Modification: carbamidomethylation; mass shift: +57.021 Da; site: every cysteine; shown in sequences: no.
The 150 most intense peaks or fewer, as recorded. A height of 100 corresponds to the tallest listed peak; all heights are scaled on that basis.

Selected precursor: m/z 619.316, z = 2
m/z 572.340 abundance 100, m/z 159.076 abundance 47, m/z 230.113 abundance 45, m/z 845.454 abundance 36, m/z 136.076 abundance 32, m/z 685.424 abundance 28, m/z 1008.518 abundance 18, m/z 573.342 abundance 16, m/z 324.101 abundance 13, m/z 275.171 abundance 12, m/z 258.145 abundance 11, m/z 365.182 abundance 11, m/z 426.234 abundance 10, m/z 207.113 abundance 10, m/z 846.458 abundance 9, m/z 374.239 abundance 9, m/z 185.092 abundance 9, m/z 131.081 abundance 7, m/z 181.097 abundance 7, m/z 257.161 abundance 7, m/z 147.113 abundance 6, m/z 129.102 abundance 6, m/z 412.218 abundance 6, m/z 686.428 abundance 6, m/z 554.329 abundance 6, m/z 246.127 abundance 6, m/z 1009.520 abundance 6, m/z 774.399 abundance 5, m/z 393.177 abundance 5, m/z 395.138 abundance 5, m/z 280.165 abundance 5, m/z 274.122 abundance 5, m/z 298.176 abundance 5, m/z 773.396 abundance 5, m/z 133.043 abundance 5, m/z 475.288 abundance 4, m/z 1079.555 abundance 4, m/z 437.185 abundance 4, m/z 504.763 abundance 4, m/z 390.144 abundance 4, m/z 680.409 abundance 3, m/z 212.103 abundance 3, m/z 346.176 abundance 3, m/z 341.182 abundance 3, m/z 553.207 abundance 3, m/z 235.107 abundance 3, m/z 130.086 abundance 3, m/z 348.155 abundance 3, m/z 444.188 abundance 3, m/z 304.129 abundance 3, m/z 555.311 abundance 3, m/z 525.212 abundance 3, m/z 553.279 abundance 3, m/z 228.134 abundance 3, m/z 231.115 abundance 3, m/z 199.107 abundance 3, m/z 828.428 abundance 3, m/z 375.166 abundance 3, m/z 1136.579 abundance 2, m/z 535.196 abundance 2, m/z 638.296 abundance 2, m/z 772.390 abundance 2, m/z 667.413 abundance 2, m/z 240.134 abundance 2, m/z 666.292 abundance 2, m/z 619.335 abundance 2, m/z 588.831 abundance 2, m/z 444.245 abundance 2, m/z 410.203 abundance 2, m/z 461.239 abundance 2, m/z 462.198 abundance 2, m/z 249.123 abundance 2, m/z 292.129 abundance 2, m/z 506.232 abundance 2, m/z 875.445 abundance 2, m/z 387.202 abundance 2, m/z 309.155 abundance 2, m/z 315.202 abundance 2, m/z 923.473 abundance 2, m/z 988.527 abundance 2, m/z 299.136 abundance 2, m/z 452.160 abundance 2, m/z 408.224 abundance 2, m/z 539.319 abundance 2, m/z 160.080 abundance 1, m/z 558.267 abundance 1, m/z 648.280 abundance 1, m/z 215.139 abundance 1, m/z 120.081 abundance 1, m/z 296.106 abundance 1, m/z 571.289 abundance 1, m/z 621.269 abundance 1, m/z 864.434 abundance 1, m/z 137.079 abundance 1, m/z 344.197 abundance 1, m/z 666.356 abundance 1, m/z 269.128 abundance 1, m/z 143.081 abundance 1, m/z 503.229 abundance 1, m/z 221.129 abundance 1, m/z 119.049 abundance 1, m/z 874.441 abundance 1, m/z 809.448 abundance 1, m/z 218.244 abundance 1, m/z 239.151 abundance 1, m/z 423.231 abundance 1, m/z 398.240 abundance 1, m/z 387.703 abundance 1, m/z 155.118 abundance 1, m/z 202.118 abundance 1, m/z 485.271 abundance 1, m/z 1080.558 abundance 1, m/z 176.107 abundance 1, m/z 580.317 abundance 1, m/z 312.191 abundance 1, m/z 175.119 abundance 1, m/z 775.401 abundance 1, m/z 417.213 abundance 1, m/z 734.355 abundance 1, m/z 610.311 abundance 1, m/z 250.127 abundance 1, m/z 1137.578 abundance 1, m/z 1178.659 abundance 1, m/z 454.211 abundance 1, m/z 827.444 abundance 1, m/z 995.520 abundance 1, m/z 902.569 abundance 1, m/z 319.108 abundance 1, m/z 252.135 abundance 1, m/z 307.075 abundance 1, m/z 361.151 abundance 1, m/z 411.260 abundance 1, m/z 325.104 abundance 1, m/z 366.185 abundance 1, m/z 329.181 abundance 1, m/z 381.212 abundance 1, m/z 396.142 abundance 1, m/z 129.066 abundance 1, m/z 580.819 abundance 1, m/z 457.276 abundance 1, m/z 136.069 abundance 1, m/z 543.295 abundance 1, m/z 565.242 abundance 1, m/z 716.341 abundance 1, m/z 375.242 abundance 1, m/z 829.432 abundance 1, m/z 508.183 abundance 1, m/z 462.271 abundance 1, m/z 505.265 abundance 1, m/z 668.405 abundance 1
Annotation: y1 +K 147.113; y2 +Q 275.171; y3 +V 374.239; y4 +T 475.288; y5 +P 572.340; y6 +I 685.424; y7 +C 845.454; y7(2+) 423.231; y8 +Y 1008.518; y8(2+) 504.763; y9 +A 1079.555; y10 +G 1136.579; b2 +TG 159.076; b3 +A 230.113; b4 +Y 393.177; b5 +C 553.207; b6 +I 666.292; y1-H2O 129.102; y1-NH3 130.086; y2-H2O 257.161; y2-NH3 258.145; y4-H2O 457.276; y5-H2O 554.329; y5-NH3 555.311; y6-H2O 667.413; y7-H2O 827.444; y7-NH3 828.428; b3-H2O 212.103; b4-H2O 375.166; b5-H2O 535.196; b6-H2O 648.280; a2 131.081; a3 202.118; a4 365.182; a5 525.212; a6 638.296; p-H2O(2+) 610.311; int. GA 129.066; int. PT-H2O 181.097; int. PT 199.107; int. AY-CO 207.113; int. VQ 228.134; int. AY 235.107; int. CI-CO 246.127; int. CI 274.122; int. PTV-H2O 280.165; int. GAY 292.129; int. YC-CO 296.106; int. PTV 298.176; int. IPT 312.191; int. YC 324.101; int. TVQ 329.181; int. AYC 395.138; int. IPTV 411.260; int. PTVQ 426.234; int. YCI 437.185; int. GAYC 452.160; C(cam) immonium 133.043; Y immonium 136.076; Y immonium isotope 137.079; b2 isotope 160.080; b3 isotope 231.115; int. YC isotope 325.104; a4 isotope 366.185; y3 isotope 375.242; int. AYC isotope 396.142; y8(2+) isotope 505.265; y5 isotope 573.342; y6 isotope 686.428; y7-NH3 isotope 829.432; y7 isotope 846.458; y8 isotope 1009.520; y9 isotope 1080.558; y10 isotope 1137.578
Best candidate: TGAYCIPTVQK
How sure: high, 99%
Modifications: only the fixed ones
Chemical formula: C54H88N14O17S
Theoretical neutral mass: 1236.6173 Da
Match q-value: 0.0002
Source protein: ATP-dependent RNA helicase DBP9 (A0A0F7SLI6)
Position in protein: 61-71
Neutral mass: 1236.617 Da
Residues whose order the peaks leave open: none

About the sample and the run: In terms of species, the sample is from Phaffia rhodozyma. Sample details: strain: CBS 6938; genotype: wild type; material: cells; time: 12 h culture; extract: K-ε-GG ubiquitin remnant peptide enrichment. Digestion was done with trypsin. Precursors were fragmented using HCD; instrument: Q Exactive HF-X.